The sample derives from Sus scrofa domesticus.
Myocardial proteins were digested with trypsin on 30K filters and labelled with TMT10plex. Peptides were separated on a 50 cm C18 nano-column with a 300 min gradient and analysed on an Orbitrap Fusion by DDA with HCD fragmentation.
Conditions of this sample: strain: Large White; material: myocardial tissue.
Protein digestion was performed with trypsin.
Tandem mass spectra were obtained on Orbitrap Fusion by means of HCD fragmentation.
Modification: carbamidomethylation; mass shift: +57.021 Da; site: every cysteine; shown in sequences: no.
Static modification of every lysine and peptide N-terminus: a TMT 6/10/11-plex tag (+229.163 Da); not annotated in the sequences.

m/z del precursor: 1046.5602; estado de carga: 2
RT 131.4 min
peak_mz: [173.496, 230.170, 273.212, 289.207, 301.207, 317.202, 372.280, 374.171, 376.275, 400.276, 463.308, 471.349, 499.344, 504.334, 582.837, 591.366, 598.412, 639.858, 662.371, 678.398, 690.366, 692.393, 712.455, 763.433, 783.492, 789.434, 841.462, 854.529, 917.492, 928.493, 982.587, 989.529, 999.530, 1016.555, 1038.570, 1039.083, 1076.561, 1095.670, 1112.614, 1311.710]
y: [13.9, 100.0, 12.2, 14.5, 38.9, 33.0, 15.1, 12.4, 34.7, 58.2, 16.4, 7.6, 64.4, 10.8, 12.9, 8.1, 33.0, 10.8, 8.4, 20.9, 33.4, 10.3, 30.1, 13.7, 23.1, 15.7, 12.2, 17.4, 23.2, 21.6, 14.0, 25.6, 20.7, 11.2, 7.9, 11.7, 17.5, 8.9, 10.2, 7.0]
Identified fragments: 376.275: y1 | 504.334: y2 | 692.393: y4 | 763.433: y5 | 989.529: y7 | 1076.561: y8 | 317.202: b1 | 690.366: b4 | 789.434: b5 | 917.492: b6 | 1016.555: b7 | 999.530: b7-17 | 289.207: a1 | 662.371: a4 | 374.171: PFE internal | 230.170: intact tag
Hits:
1. SPFEVQVSPEAGMQK, 0.99
Modifications: only the fixed ones
Calculated monoisotopic mass: 2091.1076 Da
Error: -0.8 ppm
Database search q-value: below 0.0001
Neutral mass: 2091.106 Da